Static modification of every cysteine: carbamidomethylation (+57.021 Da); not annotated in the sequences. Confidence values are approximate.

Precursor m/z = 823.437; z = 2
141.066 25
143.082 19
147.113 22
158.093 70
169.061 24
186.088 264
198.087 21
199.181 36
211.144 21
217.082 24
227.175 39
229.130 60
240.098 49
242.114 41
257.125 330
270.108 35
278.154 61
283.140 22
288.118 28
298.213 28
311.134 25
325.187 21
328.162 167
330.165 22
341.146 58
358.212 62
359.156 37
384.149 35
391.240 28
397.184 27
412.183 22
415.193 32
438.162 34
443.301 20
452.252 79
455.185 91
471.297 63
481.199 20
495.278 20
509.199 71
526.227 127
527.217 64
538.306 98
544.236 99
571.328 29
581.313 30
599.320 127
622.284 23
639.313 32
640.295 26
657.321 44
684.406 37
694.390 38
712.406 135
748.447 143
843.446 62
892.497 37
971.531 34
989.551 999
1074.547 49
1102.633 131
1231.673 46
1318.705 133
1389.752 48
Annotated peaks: 147.113: y1; 278.154: y2; 391.240: y3; 538.306: y4; 748.447: y6; 892.497: y8; 989.551: y9; 495.278: y9 2+; 1102.633: y10; 1231.673: y11; 1318.705: y12; 1389.752: y13; 186.088: b2; 257.125: b3; 328.162: b4; 415.193: b5; 544.236: b6; 657.321: b7; 971.531: y9-H2O; 169.061: b2-NH3; 240.098: b3-NH3; 311.134: b4-NH3; 397.184: b5-H2O; 526.227: b6-H2O; 639.313: b7-H2O; 640.295: b7-NH3; 158.093: a2; 229.130: a3; 143.082: int(AA); 211.144: int(IP); 217.082: int(SE); 242.114: int(PGS); 270.108: int(ASE-H2O); 288.118: int(ASE); 330.165: int(SEI); 358.212: int(PIF); 359.156: int(AASE); 452.252: int(PGSPI); 471.297: int(PIFI); 599.320: int(PGSPIF)
Peptide call: NAAASEIPGSPIFIMK
Confidence in the match: 99%
Mods: none
Theoretical neutral mass: 1644.8545 Da
Intensity explained: 79%
Bond coverage: 12 of 15
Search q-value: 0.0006
Measured neutral mass: 1644.859 Da
Peptide ends: one end was not made by the enzyme

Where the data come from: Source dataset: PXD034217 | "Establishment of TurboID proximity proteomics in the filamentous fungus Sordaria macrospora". Material from Sordaria macrospora was analysed. Mycelium ground in liquid nitrogen, lysed, SDS-denatured; biotinylated proteins enriched on Strep-Tactin Sepharose, short SDS-PAGE, in-gel trypsin digest, C18 StageTips; nanoLC C18 50 cm, Q Exactive HF, HCD, label-free quantification (MaxQuant). Recorded for this sample: material: mycelium; medium: Sordaria Westergaard's medium with 50 nM biotin and 40 mg/L arginine; time: 4 days growth; treatment: biotin boost 10 µM, 30 min; extract: biotin affinity purification (Strep-Tactin). Peptides were produced with trypsin as the protease. Spectra from Q Exactive HF. Where isotope peaks gave a fragment's charge, it was converted to its singly charged m/z.